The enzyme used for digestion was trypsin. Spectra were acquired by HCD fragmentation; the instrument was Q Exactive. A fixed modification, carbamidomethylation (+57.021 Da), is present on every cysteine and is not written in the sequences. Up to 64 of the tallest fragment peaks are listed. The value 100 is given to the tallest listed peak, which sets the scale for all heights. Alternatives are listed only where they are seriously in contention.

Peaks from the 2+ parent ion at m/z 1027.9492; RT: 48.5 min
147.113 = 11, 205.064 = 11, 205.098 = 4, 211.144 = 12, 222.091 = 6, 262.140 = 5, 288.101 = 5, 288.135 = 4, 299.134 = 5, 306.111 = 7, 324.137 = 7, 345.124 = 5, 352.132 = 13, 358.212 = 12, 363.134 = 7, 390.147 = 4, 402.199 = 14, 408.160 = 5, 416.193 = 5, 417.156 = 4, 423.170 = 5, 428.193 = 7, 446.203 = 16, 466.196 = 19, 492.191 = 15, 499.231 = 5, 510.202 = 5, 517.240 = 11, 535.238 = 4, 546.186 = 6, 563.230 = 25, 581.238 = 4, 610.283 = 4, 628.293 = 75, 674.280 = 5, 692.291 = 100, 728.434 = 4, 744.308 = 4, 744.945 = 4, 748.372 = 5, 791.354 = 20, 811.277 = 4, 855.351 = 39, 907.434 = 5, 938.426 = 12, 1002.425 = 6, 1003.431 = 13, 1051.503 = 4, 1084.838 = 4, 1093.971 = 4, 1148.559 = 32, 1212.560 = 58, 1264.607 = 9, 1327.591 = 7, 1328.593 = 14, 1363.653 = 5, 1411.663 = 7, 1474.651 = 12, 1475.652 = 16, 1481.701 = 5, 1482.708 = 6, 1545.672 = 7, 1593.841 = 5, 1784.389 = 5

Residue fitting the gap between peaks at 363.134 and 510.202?
With a residue mass of 147.068, phenylalanine (F) matches the gap of 147.068.

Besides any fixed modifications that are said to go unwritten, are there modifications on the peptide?
Yes, the peptide has oxidation on M3 and oxidation on M16.

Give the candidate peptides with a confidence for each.
GTM[Oxidation]GFAFDPLFYPEGM[Oxidation]DK (prob. 98%)

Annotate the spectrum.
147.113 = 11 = y(1), 205.064 = 11 = M[Oxidation]G internal, 205.098 = 4 = GF internal, 211.144 = 12 = PL internal, 222.091 = 6 = none, 262.140 = 5 = y(2), 288.101 = 5 = b(3)-H2O, 288.135 = 4 = none, 299.134 = 5 = b(4)-CH4SO, 306.111 = 7 = b(3), 324.137 = 7 = none, 345.124 = 5 = b(4)-H2O, 352.132 = 13 = M[Oxidation]GF internal, 358.212 = 12 = PLF internal, 363.134 = 7 = b(4), 390.147 = 4 = none, 402.199 = 14 = y(4)-CH4SO, 408.160 = 5 = none, 416.193 = 5 = none, 417.156 = 4 = none, 423.170 = 5 = M[Oxidation]GFA internal, 428.193 = 7 = none, 446.203 = 16 = b(5)-CH4SO, 466.196 = 19 = y(4), 492.191 = 15 = b(5)-H2O, 499.231 = 5 = none, 510.202 = 5 = b(5), 517.240 = 11 = b(6)-CH4SO, 535.238 = 4 = none, 546.186 = 6 = PEGM[Oxidation]D internal, 563.230 = 25 = b(6)-H2O, 581.238 = 4 = b(6), 610.283 = 4 = none, 628.293 = 75 = y(6)-CH4SO, 674.280 = 5 = y(6)-H2O, 692.291 = 100 = y(6), 728.434 = 4 = none, 744.308 = 4 = none, 744.945 = 4 = none, 748.372 = 5 = none, 791.354 = 20 = y(7)-CH4SO, 811.277 = 4 = none, 855.351 = 39 = y(7), 907.434 = 5 = none, 938.426 = 12 = y(8)-CH4SO, 1002.425 = 6 = y(8), 1003.431 = 13 = none, 1051.503 = 4 = y(9)-CH4SO, 1084.838 = 4 = none, 1093.971 = 4 = none, 1148.559 = 32 = y(10)-CH4SO, 1212.560 = 58 = y(10), 1264.607 = 9 = none, 1327.591 = 7 = y(11), 1328.593 = 14 = none, 1363.653 = 5 = none, 1411.663 = 7 = none, 1474.651 = 12 = y(12), 1475.652 = 16 = y(12) iso1, 1481.701 = 5 = y(13)-CH4SO, 1482.708 = 6 = y(13)-CH4SO iso1, 1545.672 = 7 = none, 1593.841 = 5 = none, 1784.389 = 5 = none

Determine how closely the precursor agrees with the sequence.
With a calculated m/z of 1027.9474, the error comes to +1.8 ppm.

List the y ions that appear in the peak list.
y1, y2, y4, y6, y7, y8, y10, y11 and y12.

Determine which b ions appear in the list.
b3, b4, b5 and b6.

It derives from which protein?
dITP/XTP pyrophosphatase (HA285_06950, A0A7J4MY70, Methanothermobacter thermautotrophicus), residues 136 to 153.